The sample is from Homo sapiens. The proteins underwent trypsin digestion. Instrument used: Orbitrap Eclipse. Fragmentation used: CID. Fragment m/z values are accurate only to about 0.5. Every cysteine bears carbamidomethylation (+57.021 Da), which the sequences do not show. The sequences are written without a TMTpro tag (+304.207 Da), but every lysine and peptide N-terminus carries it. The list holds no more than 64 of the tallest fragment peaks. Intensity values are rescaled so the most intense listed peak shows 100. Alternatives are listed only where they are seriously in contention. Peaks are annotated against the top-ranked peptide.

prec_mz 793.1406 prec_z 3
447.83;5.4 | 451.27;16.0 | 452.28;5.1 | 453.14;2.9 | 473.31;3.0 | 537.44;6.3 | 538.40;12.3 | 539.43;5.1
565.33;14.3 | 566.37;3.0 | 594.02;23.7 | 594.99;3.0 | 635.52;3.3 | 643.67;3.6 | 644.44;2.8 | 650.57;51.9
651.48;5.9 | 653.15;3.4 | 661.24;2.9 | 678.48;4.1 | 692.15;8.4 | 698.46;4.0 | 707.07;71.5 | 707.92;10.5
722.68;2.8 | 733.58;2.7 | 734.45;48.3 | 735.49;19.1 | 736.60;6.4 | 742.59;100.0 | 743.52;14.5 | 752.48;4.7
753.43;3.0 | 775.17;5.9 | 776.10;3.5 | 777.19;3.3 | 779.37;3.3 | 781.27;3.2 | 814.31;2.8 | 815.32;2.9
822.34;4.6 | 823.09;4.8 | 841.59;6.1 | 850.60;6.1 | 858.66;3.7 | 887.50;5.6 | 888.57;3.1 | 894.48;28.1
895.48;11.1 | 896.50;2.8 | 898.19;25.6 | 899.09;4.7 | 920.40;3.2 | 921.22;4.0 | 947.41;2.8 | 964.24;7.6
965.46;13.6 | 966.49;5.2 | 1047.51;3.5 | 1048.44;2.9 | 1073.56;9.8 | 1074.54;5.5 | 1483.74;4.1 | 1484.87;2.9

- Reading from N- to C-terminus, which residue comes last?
  Lysine, symbol K.

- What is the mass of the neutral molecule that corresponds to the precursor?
  M = (m/z − 1.00728) × 3 = 2376.400 Da.

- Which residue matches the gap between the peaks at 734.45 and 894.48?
  The spacing comes out at 160.03. That corresponds to cysteine (C) with carbamidomethylation, residue mass 160.03.

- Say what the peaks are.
  451.27 → y1 +K
538.40 → y2 +S
734.45 → y4 +PV
894.48 → y5 +C
447.83 → y5++
965.46 → y6 +A
858.66 → y13++
1073.56 → b7
594.02 → b8++ +I
650.57 → b9++ +L
707.07 → b10++ +L
742.59 → b11++ +A
452.28 → y1 isotope
539.43 → y2 isotope
735.49 → y4 isotope
895.48 → y5 isotope
966.49 → y6 isotope
1074.54 → b7 isotope

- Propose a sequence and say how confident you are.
  LEDVALQILLACPVSK
How sure: very high, 99%
Alternative assignments: -

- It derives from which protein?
  Leucine-rich PPR motif-containing protein, mitochondrial (LRPPRC, P42704), residues 350 to 365.

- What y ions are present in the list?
  y1, y2, y4, y5, y6 and y13.

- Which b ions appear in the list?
  b7, b8, b9, b10 and b11.

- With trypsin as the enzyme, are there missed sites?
  No.